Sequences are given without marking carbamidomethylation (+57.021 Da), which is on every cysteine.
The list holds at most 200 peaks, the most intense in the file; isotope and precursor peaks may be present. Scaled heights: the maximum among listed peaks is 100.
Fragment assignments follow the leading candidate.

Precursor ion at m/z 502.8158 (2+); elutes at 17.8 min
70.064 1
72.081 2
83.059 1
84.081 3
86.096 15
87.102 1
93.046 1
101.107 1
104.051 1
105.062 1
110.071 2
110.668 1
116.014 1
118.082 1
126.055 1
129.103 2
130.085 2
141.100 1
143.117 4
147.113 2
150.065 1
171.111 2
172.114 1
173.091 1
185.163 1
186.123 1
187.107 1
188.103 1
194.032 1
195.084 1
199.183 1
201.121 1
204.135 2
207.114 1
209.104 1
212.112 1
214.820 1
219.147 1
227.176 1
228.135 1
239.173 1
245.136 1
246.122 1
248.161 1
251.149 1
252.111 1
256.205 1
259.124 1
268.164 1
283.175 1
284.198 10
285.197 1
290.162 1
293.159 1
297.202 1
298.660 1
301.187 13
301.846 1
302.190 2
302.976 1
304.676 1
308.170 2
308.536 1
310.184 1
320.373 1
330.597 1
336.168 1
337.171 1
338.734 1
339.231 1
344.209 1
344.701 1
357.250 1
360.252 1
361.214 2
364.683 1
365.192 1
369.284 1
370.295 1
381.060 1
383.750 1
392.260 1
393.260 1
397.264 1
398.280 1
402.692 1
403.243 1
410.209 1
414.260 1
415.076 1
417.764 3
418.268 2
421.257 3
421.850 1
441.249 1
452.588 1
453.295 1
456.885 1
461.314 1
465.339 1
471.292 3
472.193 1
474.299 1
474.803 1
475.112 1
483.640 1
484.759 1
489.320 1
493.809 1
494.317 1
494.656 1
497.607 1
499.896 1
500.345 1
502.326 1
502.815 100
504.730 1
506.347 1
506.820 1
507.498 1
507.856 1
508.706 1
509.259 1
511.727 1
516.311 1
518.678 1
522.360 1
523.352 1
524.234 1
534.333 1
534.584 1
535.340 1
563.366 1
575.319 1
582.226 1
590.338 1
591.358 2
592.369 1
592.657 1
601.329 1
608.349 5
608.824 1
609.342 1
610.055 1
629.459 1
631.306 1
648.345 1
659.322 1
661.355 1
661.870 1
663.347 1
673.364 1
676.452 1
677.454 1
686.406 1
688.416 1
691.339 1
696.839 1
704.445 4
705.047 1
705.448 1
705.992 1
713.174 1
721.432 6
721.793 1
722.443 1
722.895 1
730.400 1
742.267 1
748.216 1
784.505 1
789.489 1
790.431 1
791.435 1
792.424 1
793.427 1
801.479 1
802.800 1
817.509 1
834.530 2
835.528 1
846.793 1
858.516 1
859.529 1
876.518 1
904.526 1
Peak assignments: precursor(2+) = 502.815, imm(L/I) = 86.096, y_3 = 301.187, b_3 = 284.198, y_7 = 721.432, y_6 = 608.349, a_2 = 143.117, b_7 = 704.445, y_8(2+) = 417.764, y_5 = 471.292, imm(K-NH3) = 84.081, int ILHG = 421.257, int LHG = 308.170, y_8(2+) isotope = 418.268, y_1 = 147.113, b_6 = 591.358, y_3 isotope = 302.190, b_2 = 171.111, y_2 = 204.135, y_1-H2O = 129.103, y_7(2+) = 361.214, y_1-NH3 = 130.085, imm(H) = 110.071, y_8 = 834.530, y_6(2+) = 304.676, b_7 isotope = 705.448, y_8 isotope = 835.528, b_9 = 858.516, int GLP = 268.164, y_2-NH3 = 187.107, imm(P) = 70.064, int LH = 251.149, precursor-H2O(2+) = 493.809, b_5 = 534.333, a_5 = 506.347, y_3-H2O = 283.175, y_2-H2O = 186.123, a_7 = 676.452, int LI = 227.176, b_5 isotope = 535.340, b_2 isotope = 172.114, a_3 = 256.205, a_6 = 563.366, imm(K) = 101.107, y_9(2+) = 474.299
Best candidate: GLILHGLPGK (confident, 99%)
PTMs: none; Chemical formula: C47H81N13O11; Monoisotopic mass: 1003.6179 Da; Error: -0.8 ppm; Share of listed intensity explained: 79%; Bonds covered: 9 of 9; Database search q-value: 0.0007

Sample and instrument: The protease used was trypsin. Fragmented by CID.